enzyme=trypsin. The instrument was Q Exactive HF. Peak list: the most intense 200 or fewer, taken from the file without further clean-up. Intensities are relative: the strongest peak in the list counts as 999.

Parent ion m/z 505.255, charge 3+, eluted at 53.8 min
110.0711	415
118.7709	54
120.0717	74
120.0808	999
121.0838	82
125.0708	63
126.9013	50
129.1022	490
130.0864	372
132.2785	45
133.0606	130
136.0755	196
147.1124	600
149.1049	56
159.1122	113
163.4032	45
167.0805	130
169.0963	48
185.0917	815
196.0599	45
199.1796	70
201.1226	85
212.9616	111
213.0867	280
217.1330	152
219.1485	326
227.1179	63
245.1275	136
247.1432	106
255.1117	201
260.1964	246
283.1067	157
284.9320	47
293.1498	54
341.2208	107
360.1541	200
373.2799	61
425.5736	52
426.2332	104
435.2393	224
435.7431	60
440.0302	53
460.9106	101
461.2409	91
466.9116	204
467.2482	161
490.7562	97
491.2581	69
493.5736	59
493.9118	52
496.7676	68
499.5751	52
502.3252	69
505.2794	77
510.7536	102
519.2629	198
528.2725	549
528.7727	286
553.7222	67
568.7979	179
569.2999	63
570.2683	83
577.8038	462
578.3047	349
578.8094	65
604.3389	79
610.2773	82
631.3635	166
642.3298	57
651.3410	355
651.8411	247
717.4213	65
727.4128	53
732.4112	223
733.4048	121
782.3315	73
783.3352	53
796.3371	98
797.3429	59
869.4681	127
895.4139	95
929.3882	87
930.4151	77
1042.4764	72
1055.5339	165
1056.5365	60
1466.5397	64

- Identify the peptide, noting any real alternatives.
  {"DPFVGEHTEEILK": "99%"}

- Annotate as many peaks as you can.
  147.1124	y1+ +K
260.1964	y2+ +L
373.2799	y3+ +I
502.3252	y4+ +E
631.3635	y5+ +E
732.4112	y6+ +T
869.4681	y7+ +H
435.2393	y7++
1055.5339	y9+ +GE
528.2725	y9++
577.8038	y10++ +V
651.3410	y11++ +F
466.9116	y12+++ +P
213.0867	b2+ +DP
360.1541	b3+ +F
129.1022	y1-H2O+
130.0864	y1-NH3+
426.2332	y7-H2O++
490.7562	y8-H2O++
519.2629	y9-H2O++
568.7979	y10-H2O++
642.3298	y11-H2O++
185.0917	a2+
499.5751	prec-NH3+++
217.1330	int PF-CO
219.1485	int FV-CO
245.1275	int PF
247.1432	int FV
110.0711	imm H
120.0808	imm F
121.0838	imm F iso1
435.7431	y7++ iso1
467.2482	y12+++ iso1
491.2581	y8-H2O++ iso1
528.7727	y9++ iso1
569.2999	y10-H2O++ iso1
578.3047	y10++ iso1
578.8094	y10++ iso2
651.8411	y11++ iso1
1056.5365	y9+ iso1